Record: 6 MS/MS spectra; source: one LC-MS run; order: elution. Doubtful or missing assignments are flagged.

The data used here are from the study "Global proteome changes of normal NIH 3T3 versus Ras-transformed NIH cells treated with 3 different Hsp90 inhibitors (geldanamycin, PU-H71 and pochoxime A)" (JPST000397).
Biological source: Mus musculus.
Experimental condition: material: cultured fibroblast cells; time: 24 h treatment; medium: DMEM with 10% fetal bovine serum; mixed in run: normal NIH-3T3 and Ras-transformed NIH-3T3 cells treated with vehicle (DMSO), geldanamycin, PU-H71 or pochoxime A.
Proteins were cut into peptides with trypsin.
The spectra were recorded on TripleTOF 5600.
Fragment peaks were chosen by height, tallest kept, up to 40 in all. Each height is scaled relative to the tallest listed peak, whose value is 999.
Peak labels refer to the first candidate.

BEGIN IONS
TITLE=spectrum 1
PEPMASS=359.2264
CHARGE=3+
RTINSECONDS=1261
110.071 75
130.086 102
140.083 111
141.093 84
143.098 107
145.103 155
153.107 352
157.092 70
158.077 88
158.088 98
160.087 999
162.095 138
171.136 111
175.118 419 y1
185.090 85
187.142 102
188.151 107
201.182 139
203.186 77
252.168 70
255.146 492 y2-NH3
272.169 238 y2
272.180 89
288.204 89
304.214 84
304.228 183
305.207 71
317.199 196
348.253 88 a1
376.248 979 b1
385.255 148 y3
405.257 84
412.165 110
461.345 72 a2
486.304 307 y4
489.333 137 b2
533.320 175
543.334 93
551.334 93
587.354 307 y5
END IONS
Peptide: (itraq8)-AITTLPR 90%

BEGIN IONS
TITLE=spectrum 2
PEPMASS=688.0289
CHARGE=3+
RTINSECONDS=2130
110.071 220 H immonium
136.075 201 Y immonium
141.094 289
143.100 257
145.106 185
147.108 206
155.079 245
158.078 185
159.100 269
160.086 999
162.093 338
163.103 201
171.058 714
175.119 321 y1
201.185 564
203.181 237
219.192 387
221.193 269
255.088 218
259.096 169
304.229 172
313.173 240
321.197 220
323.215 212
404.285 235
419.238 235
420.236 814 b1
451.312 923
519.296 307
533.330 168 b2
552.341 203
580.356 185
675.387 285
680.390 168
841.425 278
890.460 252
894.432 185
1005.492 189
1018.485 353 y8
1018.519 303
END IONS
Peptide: (itraq8)-DILGGNGISDEYHVIR 35%

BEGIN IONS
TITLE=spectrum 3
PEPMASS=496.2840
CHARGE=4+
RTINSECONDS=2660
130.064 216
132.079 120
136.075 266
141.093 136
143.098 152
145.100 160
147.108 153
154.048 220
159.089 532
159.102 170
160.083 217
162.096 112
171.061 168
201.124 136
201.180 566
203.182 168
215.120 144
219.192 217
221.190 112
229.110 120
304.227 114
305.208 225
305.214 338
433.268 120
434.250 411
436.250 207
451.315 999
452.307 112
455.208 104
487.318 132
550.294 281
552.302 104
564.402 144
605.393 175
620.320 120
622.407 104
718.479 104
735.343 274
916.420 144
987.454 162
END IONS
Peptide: unknown

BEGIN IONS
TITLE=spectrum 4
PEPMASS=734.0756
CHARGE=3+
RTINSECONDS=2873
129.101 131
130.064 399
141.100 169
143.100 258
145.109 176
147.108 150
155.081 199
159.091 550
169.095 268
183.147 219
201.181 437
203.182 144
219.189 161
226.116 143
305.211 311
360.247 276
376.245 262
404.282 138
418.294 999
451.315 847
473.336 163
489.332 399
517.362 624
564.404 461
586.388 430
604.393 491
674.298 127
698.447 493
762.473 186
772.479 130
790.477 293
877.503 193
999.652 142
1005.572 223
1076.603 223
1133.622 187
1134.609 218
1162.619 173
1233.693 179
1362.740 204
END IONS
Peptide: no peptide assigned
A peptide near this m/z would explain some peaks: (itraq8)-IVSWSQAGVEPSVMGVGPIPAIK(itraq8) (4+, m/z 733.42): y1 451.32, b2 517.36, y2 564.40, b3 604.39, b4 790.48, b5 877.50, y7 999.65, b6 1005.57, b7 1076.60, b8 1133.62

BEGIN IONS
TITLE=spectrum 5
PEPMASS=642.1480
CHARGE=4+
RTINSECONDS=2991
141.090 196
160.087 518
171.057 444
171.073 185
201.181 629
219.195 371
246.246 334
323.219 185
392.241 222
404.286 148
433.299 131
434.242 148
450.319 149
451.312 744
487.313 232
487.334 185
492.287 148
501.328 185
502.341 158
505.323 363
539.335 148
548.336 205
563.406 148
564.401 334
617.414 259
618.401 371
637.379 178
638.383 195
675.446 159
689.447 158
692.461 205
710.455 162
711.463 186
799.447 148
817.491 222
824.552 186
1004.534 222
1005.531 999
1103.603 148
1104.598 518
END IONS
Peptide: no confident match

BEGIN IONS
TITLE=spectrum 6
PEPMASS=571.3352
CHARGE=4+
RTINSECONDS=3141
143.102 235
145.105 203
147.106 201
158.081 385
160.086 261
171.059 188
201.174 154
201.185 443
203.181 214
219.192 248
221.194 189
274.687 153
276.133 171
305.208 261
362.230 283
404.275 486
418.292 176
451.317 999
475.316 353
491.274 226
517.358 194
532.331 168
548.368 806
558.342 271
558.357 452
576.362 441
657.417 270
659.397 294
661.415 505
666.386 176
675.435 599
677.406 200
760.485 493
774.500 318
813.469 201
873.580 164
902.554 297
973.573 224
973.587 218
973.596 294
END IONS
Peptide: not identified